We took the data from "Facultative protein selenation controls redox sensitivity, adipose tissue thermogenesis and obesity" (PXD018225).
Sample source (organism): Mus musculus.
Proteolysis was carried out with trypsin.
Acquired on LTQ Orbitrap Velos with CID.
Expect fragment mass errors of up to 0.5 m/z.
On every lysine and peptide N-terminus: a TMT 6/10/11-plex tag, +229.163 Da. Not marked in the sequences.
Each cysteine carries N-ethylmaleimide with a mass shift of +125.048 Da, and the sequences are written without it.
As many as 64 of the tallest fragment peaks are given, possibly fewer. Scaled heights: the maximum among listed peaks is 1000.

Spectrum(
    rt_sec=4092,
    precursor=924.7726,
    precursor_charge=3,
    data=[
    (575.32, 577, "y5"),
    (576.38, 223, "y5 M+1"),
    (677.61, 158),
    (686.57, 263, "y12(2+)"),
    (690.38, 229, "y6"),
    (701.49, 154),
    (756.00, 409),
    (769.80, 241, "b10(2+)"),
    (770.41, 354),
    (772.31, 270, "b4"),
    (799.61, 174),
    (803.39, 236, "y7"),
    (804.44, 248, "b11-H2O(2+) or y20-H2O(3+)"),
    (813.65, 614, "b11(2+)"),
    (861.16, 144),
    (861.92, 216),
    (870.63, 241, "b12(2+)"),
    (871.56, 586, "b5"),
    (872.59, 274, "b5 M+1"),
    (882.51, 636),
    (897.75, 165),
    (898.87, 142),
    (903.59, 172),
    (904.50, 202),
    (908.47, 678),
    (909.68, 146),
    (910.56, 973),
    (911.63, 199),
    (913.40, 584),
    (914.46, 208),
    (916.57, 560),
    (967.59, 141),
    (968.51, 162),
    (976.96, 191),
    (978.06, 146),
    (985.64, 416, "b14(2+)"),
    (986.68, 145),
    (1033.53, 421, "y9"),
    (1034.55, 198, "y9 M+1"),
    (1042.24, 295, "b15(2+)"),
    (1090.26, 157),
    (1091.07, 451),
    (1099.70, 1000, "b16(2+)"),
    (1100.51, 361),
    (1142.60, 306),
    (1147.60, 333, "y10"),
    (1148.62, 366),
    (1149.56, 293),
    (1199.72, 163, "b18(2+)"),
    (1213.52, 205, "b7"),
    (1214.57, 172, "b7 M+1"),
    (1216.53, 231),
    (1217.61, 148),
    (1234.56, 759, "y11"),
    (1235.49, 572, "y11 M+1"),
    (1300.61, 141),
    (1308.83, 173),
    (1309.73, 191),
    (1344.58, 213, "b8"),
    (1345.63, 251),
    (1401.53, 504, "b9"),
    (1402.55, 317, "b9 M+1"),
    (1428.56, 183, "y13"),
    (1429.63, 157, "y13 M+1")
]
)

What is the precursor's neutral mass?
Result 2771.296 Da; calc: (m/z − 1.00728) × 3.

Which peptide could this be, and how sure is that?
- NSCIVCNMGHSNTEIDVTSLR, probability 99%

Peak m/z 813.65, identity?
The ion observed at m/z 813.65 is b11(2+). It represents the first 11 residues (NSCIVCNMGHS), charge 2+.

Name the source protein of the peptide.
S-adenosylhomocysteine hydrolase-like protein 1 (Ahcyl1, Q80SW1), residues 390 to 410.